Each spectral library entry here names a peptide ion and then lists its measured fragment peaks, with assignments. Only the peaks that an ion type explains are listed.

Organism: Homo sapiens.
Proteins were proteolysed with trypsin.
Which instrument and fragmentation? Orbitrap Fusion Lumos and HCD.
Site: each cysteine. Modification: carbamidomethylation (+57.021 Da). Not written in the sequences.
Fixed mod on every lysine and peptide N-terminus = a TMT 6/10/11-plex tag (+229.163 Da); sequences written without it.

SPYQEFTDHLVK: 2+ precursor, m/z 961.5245
110.07	12	H immonium
136.08	5	Y immonium
230.17	100	whole tag
289.21	30	a1
317.20	64	b1
376.28	70	y1
389.18	8	internal PYQ
475.34	47	y2
549.32	8	a3
577.32	14	b3
588.43	28	y3
667.82	10	b9²⁺
705.37	15	b4
725.49	76	y4
803.42	15	y11²⁺
806.43	10	a5
834.42	22	b5
840.52	11	y5
941.56	16	y6
953.02	38	prec-NH3²⁺
953.50	15	a6
981.48	9	b6
1088.64	16	y7
1197.56	52	b8
1217.66	13	y8
1334.63	11	b9
1447.69	7	b10
Chance of being right: 99%

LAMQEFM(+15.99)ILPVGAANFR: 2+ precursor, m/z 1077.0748
120.08	17	F immonium
175.12	27	y1
230.17	92	whole tag
315.26	34	a1
343.26	63	b1
386.30	9	a2
414.29	60	b2
545.33	40	b3
635.33	15	y6
673.39	36	b4
802.43	52	b5
814.42	15	y8-NH3
831.45	72	y8
921.51	37	a6
932.46	9	b6-NH3
944.53	29	y9
949.50	32	b6
1032.54	27	b7-CH4SO
1045.08	100	prec-CH4SO²⁺
1057.61	15	y10
1096.55	11	b7
1140.65	21	y11-CH4SO
1145.63	24	b8-CH4SO
1209.62	9	b8
1258.71	19	b9-CH4SO
1259.71	23	b9-CH4SO isotope
1287.72	22	y12-CH4SO
1288.72	26	y12-CH4SO isotope
1544.83	10	y14-CH4SO
1545.83	13	y14-CH4SO isotope
Chance of being right: 99%

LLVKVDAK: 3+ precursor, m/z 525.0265
230.17	100	whole tag
315.26	17	a1
343.26	34	b1
376.28	21	y1
447.31	77	y2
456.34	30	b2
506.37	8	b5²⁺
509.84	24	y5²⁺
527.42	4	a3
555.41	17	b3
559.37	30	y6²⁺
562.34	27	y3
563.88	98	b6²⁺
615.91	54	y7²⁺
643.40	7	y4-H2O
661.41	24	y4
1126.76	5	b6
Chance of being right: 99%